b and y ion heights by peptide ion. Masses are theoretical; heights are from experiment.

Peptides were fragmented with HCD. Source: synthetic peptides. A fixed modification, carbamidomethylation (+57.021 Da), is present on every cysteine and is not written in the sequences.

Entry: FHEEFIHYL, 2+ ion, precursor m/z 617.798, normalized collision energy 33
132.102 (2) [y1]  285.135 (100) [b2]  295.165 (28) [y2]  414.177 (21) [b3]  432.224 (43) [y3]  470.719 (33) [b7²⁺]  543.220 (23) [b4]  544.264 (34) [y8²⁺]  545.308 (5) [y4]  552.251 (4) [b8²⁺]
690.288 (41) [b5]  692.377 (4) [y5]  803.372 (65) [b6]  821.419 (7) [y6]  940.431 (9) [b7]  950.462 (25) [y7]  1087.521 (2) [y8]

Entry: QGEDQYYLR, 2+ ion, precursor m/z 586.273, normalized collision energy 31
175.119 (51) [y1]  186.087 (13) [b2]  288.203 (58) [y2]  315.130 (9) [b3]  430.157 (23) [b4]  451.266 (96) [y3]  614.330 (100) [y4]  742.388 (54) [y5]  857.415 (43) [y6]  986.458 (24) [y7]
1043.479 (25) [y8]

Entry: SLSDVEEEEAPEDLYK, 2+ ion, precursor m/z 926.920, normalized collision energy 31
147.113 (8) [y1]  201.123 (42) [b2]  288.155 (8) [b3]  310.176 (14) [y2]  403.182 (37) [b4]  423.260 (12) [y3]  502.251 (11) [b5]  538.287 (14) [y4]  631.293 (7) [b6]  667.330 (4) [y5]
760.336 (5) [b7]  764.383 (100) [y6]  835.420 (47) [y7]  889.379 (4) [b8]  964.462 (28) [y8]  1018.421 (2) [b9]  1093.505 (28) [y9]  1186.511 (1) [b11]  1222.547 (33) [y10]  1315.554 (2) [b12]
1351.590 (38) [y11]  1450.658 (8) [y12]  1565.685 (3) [y13]  1652.717 (3) [y14]

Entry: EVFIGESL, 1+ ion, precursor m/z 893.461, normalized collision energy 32
132.102 (4) [y1]  219.134 (25) [y2]  229.118 (100) [b2]  348.177 (3) [y3]  376.187 (98) [b3]  405.198 (9) [y4]  489.271 (5) [b4]  518.282 (17) [y5]  546.292 (6) [b5]  665.350 (7) [y6]
675.335 (4) [b6]  762.367 (2) [b7]

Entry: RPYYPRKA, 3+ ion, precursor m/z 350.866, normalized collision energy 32
218.150 (10) [y2]  236.156 (7) [y4²⁺]  254.161 (67) [b2]  374.251 (7) [y3]  399.219 (26) [y6²⁺]  417.224 (87) [b3]  471.304 (100) [y4]  580.288 (5) [b4]  634.367 (10) [y5]  797.430 (7) [y6]

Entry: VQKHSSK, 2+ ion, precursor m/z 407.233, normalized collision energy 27
147.113 (38) [y1]  228.134 (44) [b2]  234.145 (16) [y2]  321.177 (23) [y3]  357.698 (25) [y6²⁺]  458.236 (45) [y4]  586.331 (100) [y5]  667.352 (5) [b6]  714.389 (28) [y6]

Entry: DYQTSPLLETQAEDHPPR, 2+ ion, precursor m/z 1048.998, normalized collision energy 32
175.119 (14) [y1]  272.172 (11) [y2]  279.098 (26) [b2]  369.224 (90) [y3]  407.156 (31) [b3]  506.283 (100) [y4]  508.204 (18) [b4]  595.236 (6) [b5]  621.310 (10) [y5]  646.815 (6) [y11²⁺]
750.353 (9) [y6]  751.884 (46) [y13²⁺]  795.400 (13) [y14²⁺]  805.373 (4) [b7]  821.390 (12) [y7]  845.923 (6) [y15²⁺]  909.953 (6) [y16²⁺]  918.457 (4) [b8]  949.449 (14) [y8]  991.484 (4) [y17²⁺]
1050.496 (40) [y9]  1179.539 (48) [y10]  1292.623 (30) [y11]  1405.707 (9) [y12]  1502.760 (92) [y13]  1589.792 (23) [y14]  1690.839 (12) [y15]

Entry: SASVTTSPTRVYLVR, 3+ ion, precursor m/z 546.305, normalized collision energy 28
159.076 (20) [b2]  175.119 (3) [y1]  246.108 (9) [b3]  502.306 (5) [y8²⁺]  545.822 (10) [y9²⁺]  596.346 (25) [y10²⁺]  646.870 (100) [y11²⁺]  696.404 (26) [y12²⁺]  739.920 (79) [y13²⁺]  775.438 (2) [y14²⁺]

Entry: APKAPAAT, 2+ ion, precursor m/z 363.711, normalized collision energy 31
120.066 (100) [y1]  169.097 (27) [b2]  191.103 (15) [y2]  233.145 (11) [b5²⁺]  297.192 (27) [b3]  359.193 (17) [y4]  368.229 (49) [b4]  465.282 (12) [b5]  536.319 (57) [b6]  607.356 (20) [b7]

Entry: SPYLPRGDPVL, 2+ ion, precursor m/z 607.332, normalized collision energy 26
132.102 (13) [y1]  185.092 (20) [b2]  231.170 (3) [y2]  328.223 (12) [y3]  348.155 (48) [b3]  443.725 (15) [b8²⁺]  461.239 (27) [b4]  492.251 (43) [b9²⁺]  515.290 (4) [y9²⁺]  541.785 (45) [b10²⁺]
563.816 (28) [y10²⁺]  656.373 (2) [y6]  714.393 (1) [b6]  753.425 (100) [y7]  866.509 (28) [y8]  886.442 (29) [b8]  983.495 (16) [b9]  1029.573 (34) [y9]  1082.563 (19) [b10]

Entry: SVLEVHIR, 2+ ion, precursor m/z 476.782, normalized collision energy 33
175.119 (29) [y1]  187.108 (33) [b2]  262.669 (5) [y4²⁺]  288.203 (10) [y2]  300.192 (6) [b3]  327.190 (3) [y5²⁺]  383.732 (18) [y6²⁺]  425.262 (22) [y3]  429.234 (4) [b4]  433.266 (2) [y7²⁺]
524.330 (48) [y4]  653.373 (61) [y5]  766.457 (100) [y6]

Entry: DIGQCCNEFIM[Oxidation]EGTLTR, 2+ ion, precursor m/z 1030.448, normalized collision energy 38
175.119 (40) [y1]  229.118 (63) [b2]  276.167 (29) [y2]  286.140 (10) [b3]  389.251 (29) [y3]  414.198 (14) [b4]  490.298 (15) [y4]  547.320 (100) [y5]  574.229 (7) [b5]  676.362 (49) [y6]
823.398 (49) [y7]  936.482 (30) [y8]  977.345 (2) [b8]  1083.550 (26) [y9]  1212.593 (11) [y10]  1326.636 (7) [y11]  1486.667 (6) [y12]

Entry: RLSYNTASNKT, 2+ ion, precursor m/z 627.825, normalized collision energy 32
120.066 (6) [y1]  248.160 (27) [y2]  270.192 (6) [b2]  357.224 (10) [b3]  362.203 (5) [y3]  368.193 (6) [b6²⁺]  403.711 (2) [b7²⁺]  447.227 (3) [b8²⁺]  449.235 (11) [y4]  504.249 (2) [b9²⁺]
520.288 (18) [b4]  568.296 (10) [b10²⁺]  621.320 (3) [y6]  634.331 (26) [b5]  735.378 (40) [b6]  806.416 (79) [b7]  893.448 (65) [b8]  1007.490 (100) [b9]  1135.585 (8) [b10]